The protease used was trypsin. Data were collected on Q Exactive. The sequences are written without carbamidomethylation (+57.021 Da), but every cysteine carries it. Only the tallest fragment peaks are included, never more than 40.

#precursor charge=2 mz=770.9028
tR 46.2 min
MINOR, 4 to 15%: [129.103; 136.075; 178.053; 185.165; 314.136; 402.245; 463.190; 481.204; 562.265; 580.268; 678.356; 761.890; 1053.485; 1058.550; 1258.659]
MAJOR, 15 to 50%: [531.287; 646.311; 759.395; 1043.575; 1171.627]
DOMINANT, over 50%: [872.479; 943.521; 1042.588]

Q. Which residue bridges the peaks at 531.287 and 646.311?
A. The step is 115.024; aspartate (D) has residue mass 115.027 and matches it.

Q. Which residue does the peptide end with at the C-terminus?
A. R, that is, arginine.

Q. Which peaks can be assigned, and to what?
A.
402.25: y_4
531.29: y_5 +E
646.31: y_6 +D
759.40: y_7 +L
872.48: y_8 +L
943.52: y_9 +A
1042.59: y_10 +V
1171.63: y_11 +E
1258.66: y_12 +S
678.36: y_13++ +P
481.20: b_6-H2O
580.27: b_7-H2O
761.89: p-H2O++
314.14: internal PSE

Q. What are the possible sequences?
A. GAGPSEVALLDEGLGR - near certain

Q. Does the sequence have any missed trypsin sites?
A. No.

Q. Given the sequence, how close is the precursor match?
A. theoretical_mz=770.9019; error=+1.1 ppm.

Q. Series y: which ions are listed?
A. y4, y5, y6, y7, y8, y9, y10, y11, y12 and y13.